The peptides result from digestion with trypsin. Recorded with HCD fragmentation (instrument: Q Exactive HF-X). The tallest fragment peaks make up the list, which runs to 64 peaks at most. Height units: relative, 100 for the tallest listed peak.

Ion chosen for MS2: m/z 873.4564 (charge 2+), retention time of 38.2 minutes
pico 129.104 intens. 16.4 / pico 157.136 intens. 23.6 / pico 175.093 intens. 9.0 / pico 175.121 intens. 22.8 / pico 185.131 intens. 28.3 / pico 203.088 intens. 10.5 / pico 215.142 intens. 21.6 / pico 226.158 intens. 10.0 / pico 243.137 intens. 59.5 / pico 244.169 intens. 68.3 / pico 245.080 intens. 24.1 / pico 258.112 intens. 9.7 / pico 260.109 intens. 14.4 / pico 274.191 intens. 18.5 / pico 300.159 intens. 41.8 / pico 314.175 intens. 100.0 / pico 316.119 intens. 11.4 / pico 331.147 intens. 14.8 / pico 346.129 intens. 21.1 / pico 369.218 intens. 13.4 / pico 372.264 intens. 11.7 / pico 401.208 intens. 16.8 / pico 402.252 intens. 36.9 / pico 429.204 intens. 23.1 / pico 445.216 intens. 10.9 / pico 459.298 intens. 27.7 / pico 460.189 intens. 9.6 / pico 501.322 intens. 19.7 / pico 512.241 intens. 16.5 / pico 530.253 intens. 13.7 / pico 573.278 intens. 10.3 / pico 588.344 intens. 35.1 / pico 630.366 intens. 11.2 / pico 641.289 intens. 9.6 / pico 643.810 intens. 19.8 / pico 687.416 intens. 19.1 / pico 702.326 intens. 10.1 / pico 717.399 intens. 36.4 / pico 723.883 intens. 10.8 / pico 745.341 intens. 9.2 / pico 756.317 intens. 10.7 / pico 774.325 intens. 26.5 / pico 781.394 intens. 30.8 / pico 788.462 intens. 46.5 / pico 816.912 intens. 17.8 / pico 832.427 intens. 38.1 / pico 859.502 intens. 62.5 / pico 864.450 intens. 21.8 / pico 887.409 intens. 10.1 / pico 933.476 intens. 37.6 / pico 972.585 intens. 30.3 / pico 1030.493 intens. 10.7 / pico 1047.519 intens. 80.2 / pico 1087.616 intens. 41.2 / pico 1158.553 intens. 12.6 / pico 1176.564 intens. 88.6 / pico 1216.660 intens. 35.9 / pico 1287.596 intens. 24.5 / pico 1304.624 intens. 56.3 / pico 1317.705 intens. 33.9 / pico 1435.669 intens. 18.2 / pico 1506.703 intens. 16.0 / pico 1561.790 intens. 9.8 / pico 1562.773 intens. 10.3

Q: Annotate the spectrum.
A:
y2 +PK: 244.169
y3 +K: 372.264
y4 +S: 459.298
y5 +E: 588.344
y6 +V: 687.416
y7 +T: 788.462
y8 +A: 859.502
y9 +L: 972.585
y10 +D: 1087.616
y11 +E: 1216.660
y12 +T: 1317.705
y13++ +E: 723.883
y14 +D: 1561.790
y14++: 781.394
y15++ +A: 816.912
b2 +LA: 185.131
b3 +D: 300.159
b4 +E: 429.204
b5 +T: 530.253
b7 +ED: 774.325
b8 +L: 887.409
y1-H2O: 129.104
y2-H2O: 226.158
b5-H2O: 512.241
b6-H2O: 641.289
b7-H2O: 756.317
a2: 157.136
a4: 401.208
p-H2O++: 864.450
int DE: 245.080
int ADE: 316.119
int DET: 346.129

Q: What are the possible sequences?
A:
1. LADETEDLATVESKPK: near certain, 99%

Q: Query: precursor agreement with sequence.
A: The calculated value is m/z 873.4438, and the resulting error is +14.4 ppm.

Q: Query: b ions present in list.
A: b2, b3, b4, b5, b7 and b8.